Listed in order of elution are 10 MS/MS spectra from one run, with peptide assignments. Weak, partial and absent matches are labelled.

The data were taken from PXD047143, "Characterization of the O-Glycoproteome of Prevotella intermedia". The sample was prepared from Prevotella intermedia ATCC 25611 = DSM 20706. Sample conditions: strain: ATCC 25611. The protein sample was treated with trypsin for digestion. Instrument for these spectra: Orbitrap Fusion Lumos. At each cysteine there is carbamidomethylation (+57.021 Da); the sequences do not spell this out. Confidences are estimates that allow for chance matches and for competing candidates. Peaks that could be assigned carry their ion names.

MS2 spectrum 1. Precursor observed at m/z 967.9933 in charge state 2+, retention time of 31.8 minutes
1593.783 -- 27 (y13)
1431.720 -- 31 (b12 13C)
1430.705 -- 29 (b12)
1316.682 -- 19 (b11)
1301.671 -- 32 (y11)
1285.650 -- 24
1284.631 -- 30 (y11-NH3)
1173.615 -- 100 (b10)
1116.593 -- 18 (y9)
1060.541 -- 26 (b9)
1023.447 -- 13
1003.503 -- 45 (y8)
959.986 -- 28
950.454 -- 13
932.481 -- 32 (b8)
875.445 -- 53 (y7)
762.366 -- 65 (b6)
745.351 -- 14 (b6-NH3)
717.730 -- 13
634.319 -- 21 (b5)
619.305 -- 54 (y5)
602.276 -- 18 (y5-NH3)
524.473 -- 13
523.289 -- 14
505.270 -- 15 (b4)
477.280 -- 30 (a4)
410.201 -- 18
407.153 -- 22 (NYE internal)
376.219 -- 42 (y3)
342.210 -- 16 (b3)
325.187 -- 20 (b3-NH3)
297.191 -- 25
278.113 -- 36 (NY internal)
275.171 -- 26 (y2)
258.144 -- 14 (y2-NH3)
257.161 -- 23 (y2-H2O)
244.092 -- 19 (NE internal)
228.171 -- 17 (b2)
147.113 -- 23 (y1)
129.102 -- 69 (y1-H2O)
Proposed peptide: KVNYEQGIQLE(me)NETQK - 0.90
Bond coverage: 14 of 15
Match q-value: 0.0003

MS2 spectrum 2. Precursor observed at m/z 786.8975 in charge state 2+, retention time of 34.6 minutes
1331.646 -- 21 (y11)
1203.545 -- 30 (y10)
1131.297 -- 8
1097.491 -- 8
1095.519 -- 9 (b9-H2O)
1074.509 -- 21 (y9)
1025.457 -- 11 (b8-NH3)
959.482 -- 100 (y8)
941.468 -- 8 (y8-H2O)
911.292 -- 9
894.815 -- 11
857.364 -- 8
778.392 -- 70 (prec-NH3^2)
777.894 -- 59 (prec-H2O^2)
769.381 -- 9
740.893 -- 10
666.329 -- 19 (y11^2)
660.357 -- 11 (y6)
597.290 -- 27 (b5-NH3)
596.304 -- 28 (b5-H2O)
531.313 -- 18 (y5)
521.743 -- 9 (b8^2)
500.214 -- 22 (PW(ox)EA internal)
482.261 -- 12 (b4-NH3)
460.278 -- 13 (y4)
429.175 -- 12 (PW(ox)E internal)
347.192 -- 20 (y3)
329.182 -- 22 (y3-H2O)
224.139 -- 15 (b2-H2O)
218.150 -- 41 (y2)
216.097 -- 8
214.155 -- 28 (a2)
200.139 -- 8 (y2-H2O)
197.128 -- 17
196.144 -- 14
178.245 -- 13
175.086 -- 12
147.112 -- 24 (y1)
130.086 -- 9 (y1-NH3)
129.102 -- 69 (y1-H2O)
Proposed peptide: QLKEDPW(ox)EAIEAK - 0.65; alternatively QLKEDP(ox)WEAIEAK - 0.05

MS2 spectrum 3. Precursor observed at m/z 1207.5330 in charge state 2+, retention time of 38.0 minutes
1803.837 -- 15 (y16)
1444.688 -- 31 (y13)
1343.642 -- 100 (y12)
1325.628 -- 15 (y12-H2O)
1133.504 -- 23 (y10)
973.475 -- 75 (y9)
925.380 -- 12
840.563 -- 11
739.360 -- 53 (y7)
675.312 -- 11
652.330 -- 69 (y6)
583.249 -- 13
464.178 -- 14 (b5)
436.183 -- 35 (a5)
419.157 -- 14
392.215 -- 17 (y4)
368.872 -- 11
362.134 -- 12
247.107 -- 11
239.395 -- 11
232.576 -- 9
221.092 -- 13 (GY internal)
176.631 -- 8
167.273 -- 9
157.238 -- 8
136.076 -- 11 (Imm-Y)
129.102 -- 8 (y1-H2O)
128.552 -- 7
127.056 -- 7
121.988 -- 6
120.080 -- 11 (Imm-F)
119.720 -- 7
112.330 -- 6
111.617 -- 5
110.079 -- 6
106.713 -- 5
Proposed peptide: GADGYFTEETPLCPHSPYSASK - 0.90
Bond coverage: 9 of 21
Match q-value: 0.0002

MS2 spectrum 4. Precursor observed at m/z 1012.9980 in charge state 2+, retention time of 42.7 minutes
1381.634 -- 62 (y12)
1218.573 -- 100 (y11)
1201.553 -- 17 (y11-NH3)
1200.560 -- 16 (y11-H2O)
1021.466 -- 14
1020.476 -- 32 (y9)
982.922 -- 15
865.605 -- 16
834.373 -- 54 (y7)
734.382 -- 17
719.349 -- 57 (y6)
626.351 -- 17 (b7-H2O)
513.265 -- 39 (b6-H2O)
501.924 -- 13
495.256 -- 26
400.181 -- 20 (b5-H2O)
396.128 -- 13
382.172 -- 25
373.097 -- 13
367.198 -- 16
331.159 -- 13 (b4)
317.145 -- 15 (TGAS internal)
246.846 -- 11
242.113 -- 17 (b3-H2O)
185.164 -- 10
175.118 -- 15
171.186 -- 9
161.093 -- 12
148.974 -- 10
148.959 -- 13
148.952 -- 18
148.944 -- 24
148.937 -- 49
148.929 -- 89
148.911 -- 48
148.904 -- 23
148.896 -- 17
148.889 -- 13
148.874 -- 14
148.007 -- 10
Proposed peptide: TTGASIIYPTSVN(deam)GNWNTK - 0.90
Bond coverage: 6 of 18
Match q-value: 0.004

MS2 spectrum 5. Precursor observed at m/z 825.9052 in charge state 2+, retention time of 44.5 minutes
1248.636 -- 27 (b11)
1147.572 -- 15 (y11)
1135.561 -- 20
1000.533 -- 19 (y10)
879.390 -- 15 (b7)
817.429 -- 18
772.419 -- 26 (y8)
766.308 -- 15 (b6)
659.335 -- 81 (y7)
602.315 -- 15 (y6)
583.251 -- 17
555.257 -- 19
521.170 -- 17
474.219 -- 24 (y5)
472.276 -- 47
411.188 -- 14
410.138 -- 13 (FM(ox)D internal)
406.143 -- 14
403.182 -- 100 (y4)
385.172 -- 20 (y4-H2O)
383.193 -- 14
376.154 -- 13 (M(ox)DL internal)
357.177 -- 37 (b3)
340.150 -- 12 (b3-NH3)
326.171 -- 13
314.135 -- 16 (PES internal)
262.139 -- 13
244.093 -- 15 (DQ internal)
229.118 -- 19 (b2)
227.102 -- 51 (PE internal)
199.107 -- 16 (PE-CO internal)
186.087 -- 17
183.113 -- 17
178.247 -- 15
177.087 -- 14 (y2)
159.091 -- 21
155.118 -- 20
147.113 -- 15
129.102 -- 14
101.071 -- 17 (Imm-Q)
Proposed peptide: LDQFM(ox)DLIGKAPESA - 0.99
Bond coverage: 11 of 14
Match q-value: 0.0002

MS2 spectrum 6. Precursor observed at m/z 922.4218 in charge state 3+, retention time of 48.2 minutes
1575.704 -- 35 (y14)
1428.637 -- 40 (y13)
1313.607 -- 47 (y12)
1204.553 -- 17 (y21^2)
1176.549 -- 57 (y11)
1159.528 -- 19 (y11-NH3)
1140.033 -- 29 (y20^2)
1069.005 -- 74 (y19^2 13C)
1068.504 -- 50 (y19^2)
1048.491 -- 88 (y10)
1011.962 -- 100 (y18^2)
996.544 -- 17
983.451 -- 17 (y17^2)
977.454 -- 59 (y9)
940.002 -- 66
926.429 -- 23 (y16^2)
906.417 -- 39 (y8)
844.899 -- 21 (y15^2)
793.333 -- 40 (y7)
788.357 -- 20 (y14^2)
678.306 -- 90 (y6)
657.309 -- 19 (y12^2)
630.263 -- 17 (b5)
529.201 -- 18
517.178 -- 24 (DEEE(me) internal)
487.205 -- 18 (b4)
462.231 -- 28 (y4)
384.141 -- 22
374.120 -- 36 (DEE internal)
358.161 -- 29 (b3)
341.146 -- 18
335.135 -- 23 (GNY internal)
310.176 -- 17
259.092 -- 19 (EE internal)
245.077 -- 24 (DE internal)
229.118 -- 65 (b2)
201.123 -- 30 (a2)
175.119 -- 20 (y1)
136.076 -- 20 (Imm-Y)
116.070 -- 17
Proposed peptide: LDEEE(me)LGNYLFDHQAALDSEGTER - 0.90
Bond coverage: 19 of 23
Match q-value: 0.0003

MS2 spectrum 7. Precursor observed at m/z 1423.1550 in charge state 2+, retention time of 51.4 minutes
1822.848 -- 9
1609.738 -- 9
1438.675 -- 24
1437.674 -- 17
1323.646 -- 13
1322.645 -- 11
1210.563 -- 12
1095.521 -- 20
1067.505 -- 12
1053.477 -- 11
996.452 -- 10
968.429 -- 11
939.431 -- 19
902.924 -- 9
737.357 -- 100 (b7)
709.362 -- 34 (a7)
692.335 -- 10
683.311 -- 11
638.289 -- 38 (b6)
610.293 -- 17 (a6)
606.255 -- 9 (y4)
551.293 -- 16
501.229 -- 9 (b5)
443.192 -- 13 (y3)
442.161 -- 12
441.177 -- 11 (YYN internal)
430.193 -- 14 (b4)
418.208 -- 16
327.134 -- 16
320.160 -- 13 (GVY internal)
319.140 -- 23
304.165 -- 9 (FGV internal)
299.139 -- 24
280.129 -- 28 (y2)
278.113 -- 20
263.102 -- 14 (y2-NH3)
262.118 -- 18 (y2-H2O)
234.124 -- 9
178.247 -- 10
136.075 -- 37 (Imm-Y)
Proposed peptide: ADKDAHVWGVNLDGNNIN(deam)FGVYYNF with an M+2 precursor - 0.25; alternatively ADKDAHVWGVNLDGNN(deam)INFGVYYNF with an M+2 precursor - 0.25; alternatively ADKDAHVWGVNLDGN(deam)NINFGVYYNF with an M+2 precursor - 0.20; alternatively ADKDAHVWGVN(deam)LDGNNINFGVYYNF with an M+2 precursor - 0.20

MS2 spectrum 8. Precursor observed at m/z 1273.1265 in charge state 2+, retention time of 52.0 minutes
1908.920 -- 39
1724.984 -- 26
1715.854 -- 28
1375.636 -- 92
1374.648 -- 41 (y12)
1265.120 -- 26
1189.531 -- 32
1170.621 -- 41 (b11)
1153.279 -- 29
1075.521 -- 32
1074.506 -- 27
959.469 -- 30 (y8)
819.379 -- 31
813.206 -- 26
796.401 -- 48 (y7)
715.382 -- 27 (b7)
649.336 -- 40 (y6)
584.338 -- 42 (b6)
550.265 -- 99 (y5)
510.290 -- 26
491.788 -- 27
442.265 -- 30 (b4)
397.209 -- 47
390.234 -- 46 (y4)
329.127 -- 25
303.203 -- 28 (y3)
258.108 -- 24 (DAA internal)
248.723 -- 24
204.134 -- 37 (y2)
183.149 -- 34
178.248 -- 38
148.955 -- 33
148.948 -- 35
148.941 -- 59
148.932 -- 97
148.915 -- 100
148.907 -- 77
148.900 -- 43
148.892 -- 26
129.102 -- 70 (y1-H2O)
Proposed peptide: KVVDAAMDNLISVDNYFVCSVGK with an M+1 precursor - 0.65; alternatively KVVDAAMDNLISVDN(deam)YFVCSVGK - 0.35

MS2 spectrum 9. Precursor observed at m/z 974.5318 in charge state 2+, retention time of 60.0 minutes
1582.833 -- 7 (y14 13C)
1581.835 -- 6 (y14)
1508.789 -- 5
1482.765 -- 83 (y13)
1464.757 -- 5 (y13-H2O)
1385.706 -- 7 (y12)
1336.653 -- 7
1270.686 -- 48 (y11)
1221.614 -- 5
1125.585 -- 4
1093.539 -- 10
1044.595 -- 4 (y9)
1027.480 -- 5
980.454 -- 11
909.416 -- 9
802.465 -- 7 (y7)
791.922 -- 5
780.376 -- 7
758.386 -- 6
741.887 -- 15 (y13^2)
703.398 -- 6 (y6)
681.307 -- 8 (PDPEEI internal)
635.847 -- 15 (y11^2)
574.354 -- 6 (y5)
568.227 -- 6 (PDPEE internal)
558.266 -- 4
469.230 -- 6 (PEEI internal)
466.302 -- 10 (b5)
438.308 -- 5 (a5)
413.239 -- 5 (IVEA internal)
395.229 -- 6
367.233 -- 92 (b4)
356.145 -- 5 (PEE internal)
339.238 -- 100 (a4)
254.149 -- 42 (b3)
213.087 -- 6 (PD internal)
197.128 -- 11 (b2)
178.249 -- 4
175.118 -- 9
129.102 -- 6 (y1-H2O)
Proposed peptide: (+26)-LGGIVPDPEEIVEALKDK - 0.85
Bond coverage: 10 of 17
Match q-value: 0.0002

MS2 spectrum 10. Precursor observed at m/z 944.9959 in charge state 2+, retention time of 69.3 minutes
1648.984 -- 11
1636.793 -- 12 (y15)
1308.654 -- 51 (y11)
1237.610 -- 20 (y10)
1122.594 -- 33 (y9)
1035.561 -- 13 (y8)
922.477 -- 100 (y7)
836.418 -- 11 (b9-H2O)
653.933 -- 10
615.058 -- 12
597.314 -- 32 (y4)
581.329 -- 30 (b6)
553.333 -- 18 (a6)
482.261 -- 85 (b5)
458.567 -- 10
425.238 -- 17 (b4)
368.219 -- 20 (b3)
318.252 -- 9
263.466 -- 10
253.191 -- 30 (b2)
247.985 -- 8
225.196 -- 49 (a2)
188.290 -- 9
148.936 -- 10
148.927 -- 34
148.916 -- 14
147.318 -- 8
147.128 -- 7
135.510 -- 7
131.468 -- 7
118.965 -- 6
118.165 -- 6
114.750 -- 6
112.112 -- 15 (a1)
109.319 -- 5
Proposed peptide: (+26)-LLDGGVADSIPLDFFQR - 0.90
Bond coverage: 10 of 16
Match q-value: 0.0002